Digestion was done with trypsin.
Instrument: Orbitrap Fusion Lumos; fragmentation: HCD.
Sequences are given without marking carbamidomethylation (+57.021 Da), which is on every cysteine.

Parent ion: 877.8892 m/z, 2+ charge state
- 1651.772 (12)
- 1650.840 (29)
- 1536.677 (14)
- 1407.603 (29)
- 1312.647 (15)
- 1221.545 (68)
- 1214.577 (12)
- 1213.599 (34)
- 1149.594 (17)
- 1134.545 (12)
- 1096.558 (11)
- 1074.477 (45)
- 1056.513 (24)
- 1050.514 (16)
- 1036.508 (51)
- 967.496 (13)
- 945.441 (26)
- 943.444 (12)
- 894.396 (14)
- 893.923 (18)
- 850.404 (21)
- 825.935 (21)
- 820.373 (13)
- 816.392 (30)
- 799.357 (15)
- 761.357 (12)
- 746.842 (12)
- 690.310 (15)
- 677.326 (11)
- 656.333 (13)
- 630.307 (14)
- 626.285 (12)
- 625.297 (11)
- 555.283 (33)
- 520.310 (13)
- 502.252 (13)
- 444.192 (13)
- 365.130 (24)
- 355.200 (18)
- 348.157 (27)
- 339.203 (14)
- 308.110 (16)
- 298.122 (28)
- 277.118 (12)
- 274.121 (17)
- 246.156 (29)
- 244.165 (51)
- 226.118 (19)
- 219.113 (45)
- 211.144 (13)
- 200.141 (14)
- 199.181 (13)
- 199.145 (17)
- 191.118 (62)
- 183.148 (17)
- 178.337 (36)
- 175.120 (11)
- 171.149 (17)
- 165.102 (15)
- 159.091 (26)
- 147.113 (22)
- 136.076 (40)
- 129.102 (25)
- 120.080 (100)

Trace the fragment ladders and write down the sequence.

The precursor's neutral mass is 1753.764 Da, given m/z 877.8892 and charge 2+.

y series read C-terminus first; origin at water plus a proton (19.018):
y1 147.113: +128.095 = K
y2 244.165: +97.052 = P
y4 502.252: +258.087 = a gap consistent with E + E
y5 630.307: +128.055 = Q
y6 816.392: +186.085 = W
y7 945.441: +129.049 = E
y8 1074.477: +129.036 = E
y9 1221.545: +147.068 = F
y11 1536.677: +315.132 = possibly E + W
End of the y ladder to MH+: 218.09 = possibly A + F

b series (read from the N-terminus; start 1.007, a proton):
b2 219.113: +218.106 = possibly A + F
b3 348.157: +129.044 = E

Joining the ladders at b 348.157 and y 1221.545: 186.08 = W

The steps fix (218.106 Da)EWFEEWQ(258.087 Da)PK, where a mass stands for residues that they leave open.

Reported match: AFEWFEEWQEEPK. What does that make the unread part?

218.106: AF, 218.106 by calculation
258.087: EE, 258.085 by calculation
Whole peptide: calculated 1753.762 Da, measured 1753.764.

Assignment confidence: confident, 99%
Annotation: 147.11 y1+, 244.17 y2+, 502.25 y4+, 630.31 y5+, 816.39 y6+, 945.44 y7+, 1074.48 y8+, 1221.55 y9+, 1407.60 y10+, 1536.68 y11+, 219.11 b2+, 348.16 b3+, 129.10 y1-H2O+, 355.20 y3-H2O+, 799.36 y6-NH3+, 191.12 a2+, 277.12 internal FE, 444.19 internal EWQ, 120.08 Imm-F, 159.09 Imm-W